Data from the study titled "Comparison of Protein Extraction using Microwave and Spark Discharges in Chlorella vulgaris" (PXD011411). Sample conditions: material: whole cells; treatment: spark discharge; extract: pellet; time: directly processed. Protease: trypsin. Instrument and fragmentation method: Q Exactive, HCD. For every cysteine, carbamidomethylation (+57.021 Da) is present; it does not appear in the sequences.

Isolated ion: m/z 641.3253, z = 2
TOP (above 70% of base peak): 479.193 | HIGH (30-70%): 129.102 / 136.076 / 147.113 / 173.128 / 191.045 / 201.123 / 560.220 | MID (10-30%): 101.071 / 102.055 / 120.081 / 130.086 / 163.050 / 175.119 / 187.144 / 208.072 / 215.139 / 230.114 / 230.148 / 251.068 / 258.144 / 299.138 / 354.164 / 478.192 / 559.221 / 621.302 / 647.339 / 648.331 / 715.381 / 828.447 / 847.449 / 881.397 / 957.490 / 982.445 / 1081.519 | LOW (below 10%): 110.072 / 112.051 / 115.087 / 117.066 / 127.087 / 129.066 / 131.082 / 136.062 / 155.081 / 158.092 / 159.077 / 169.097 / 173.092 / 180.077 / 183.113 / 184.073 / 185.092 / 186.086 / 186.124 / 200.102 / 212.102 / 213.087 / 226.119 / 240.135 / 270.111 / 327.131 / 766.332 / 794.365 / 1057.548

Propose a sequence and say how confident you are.
TVVTSFEVEDR (fairly high)

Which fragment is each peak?
175.119 (y1), 794.365 (y6), 881.397 (y7), 982.445 (y8), 1081.519 (y9), 201.123 (b2), 158.092 (y1-NH3), 183.113 (b2-H2O), 173.128 (a2), 102.055 (immonium E), 120.081 (immonium F)

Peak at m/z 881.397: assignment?
That peak, m/z 881.397, is y7: the last 7 residues (SFEVEDR), charge 1+.